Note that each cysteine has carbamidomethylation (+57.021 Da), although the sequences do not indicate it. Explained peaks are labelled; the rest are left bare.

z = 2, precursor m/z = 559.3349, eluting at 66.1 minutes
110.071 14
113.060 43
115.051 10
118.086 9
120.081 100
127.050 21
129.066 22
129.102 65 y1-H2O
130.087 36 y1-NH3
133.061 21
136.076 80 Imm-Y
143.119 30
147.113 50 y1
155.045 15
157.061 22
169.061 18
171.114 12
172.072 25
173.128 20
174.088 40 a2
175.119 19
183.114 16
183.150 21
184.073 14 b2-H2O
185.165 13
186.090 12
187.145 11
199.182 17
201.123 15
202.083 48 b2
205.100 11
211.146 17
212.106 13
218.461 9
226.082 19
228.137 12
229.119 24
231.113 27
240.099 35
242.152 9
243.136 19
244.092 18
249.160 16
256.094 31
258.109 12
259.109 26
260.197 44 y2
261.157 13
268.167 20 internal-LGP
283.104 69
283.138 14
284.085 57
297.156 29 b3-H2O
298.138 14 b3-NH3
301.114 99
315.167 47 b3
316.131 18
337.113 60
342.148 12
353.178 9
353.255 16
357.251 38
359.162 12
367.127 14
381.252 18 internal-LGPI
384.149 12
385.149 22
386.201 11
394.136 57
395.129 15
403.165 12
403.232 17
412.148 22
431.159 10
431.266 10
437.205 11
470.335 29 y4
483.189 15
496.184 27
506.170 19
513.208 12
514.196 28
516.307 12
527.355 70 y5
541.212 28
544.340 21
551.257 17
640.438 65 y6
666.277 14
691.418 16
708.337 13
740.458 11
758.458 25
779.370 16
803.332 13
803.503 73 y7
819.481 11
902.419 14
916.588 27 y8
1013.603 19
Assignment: NSLYLGPILK (99%)
Modifications: none; Theoretical neutral mass: 1116.6543 Da; Error: +0.9 ppm; Share of listed intensity explained: 30%; Bond coverage: 7 of 9; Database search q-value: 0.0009; Organism: Homo sapiens; Cleavage: one end was not made by the enzyme

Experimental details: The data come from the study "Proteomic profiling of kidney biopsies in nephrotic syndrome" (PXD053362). The material is from Homo sapiens. Kidney biopsies from children and adults with idiopathic nephrotic syndrome, classified as minimal change disease or focal segmental glomerulosclerosis across three age groups, were laser-microdissected into glomeruli and tubulointerstitium and analysed by label-free proteomics. The aim was to find proteomic patterns related to histological pattern and age. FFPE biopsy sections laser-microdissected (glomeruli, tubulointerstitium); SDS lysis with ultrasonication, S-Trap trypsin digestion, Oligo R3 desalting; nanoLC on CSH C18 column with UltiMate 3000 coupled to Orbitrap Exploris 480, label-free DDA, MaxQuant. Sample details: material: laser-microdissected kidney biopsy tissue (FFPE); clinical group: idiopathic nephrotic syndrome. Proteins were digested with trypsin. MS2 spectra: HCD, acquired on Orbitrap Exploris 480.